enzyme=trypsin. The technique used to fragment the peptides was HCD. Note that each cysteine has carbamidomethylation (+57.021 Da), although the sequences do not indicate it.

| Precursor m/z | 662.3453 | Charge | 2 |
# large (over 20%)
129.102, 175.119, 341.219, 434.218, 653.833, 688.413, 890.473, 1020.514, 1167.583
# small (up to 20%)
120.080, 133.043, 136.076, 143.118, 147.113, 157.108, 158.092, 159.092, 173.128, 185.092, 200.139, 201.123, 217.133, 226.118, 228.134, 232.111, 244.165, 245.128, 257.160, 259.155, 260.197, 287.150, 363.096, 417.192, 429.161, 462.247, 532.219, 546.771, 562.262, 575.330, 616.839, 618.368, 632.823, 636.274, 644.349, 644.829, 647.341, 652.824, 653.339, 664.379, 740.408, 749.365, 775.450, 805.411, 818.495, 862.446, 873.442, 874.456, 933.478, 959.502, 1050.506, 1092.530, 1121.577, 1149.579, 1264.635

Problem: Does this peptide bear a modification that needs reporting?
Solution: No, nothing to report.

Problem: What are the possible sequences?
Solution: RFSALLSDCVR (prob. 99%)

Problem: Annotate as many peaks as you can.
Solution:
precursor-NH3^2+	653.83
y3	434.22
b8	890.47
y1	175.12
y10	1167.58
y9	1020.51
b6	688.41
y1-H2O	157.11
b5	575.33
precursor-H2O^2+	653.34
a10	1121.58
y7	862.45
y1-NH3	158.09
b8-NH3	873.44
b9	1050.51
imm(C(cam))	133.04
y6	749.37
y8	933.48
y5	636.27
int. LS	201.12
int. LS-CO	173.13
b2-NH3	287.15
b7	775.45
y4-NH3	532.22
y3-NH3	417.19
y2-NH3	257.16
int. SDC	363.10
imm(F)	120.08
b4	462.25
b10	1149.58

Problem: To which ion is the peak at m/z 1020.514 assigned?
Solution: The peak at m/z 1020.514 belongs to y9, i.e. the last 9 residues (SALLSDCVR), charge 1+.

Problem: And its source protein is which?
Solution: Protein Niban 1 (NIBAN1, Q9BZQ8), residues 186 to 196.

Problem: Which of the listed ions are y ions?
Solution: y1, y3, y5, y6, y7, y8, y9 and y10.